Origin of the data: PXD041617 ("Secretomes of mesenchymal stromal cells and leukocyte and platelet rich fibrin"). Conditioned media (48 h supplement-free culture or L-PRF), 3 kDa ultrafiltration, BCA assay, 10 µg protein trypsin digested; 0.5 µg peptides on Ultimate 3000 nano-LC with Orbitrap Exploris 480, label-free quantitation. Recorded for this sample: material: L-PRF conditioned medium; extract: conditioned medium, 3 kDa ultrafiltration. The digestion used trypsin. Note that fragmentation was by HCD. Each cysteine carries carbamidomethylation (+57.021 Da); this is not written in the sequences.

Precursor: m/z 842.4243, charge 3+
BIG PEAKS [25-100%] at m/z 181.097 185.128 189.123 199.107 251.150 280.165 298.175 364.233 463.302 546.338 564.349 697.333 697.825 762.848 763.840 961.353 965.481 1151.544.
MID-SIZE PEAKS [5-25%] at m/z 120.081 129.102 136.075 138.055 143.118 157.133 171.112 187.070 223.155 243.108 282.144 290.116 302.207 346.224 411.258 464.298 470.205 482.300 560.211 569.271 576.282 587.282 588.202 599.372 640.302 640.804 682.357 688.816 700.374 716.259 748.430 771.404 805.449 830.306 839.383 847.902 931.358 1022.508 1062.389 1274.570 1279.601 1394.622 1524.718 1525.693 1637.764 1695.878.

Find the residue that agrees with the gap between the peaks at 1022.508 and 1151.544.
The spacing of 129.036 matches glutamate (E), whose residue mass is 129.043.

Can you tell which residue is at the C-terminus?
It is valine (V).

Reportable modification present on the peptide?
No modifications to list.

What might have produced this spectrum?
HLIVTPSGCGEQNMIGMTPTVIAV
Match confidence: firm, 99%

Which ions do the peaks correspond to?
157.13	internal-IA-CO
171.11	y2-H2O
181.10	internal-TP-H2O
185.13	internal-IA
187.07	internal-GE
189.12	y2
199.11	internal-TP
223.16	a2
243.11	internal-QN
251.15	b2
280.17	internal-VTP-H2O
290.12	internal-GMT
298.18	internal-VTP
302.21	y3
346.22	b3-H2O
364.23	b3
411.26	internal-IVTP
463.30	b4
482.30	internal-PTVIA
546.34	b5-H2O
564.35	b5
576.28	b11^2+
599.37	y6
640.30	b12^2+
688.82	b13-NH3^2+
697.33	b13^2+
748.43	b7
762.85	b14^2+
805.45	b8
839.38	b16-NH3^2+
847.90	b16^2+
965.48	b9
1022.51	b10
1151.54	b11
1279.60	b12
1524.72	b14
1637.76	b15

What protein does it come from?
Complement C3 (C3, P01024), residues 1002 to 1025.

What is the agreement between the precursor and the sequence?
+0.9 ppm, based on a calculated m/z of 842.4235.

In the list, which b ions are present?
b2, b3, b4, b5, b7, b8, b9, b10, b11, b12, b13, b14, b15 and b16.

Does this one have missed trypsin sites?
Missed cleavages: none.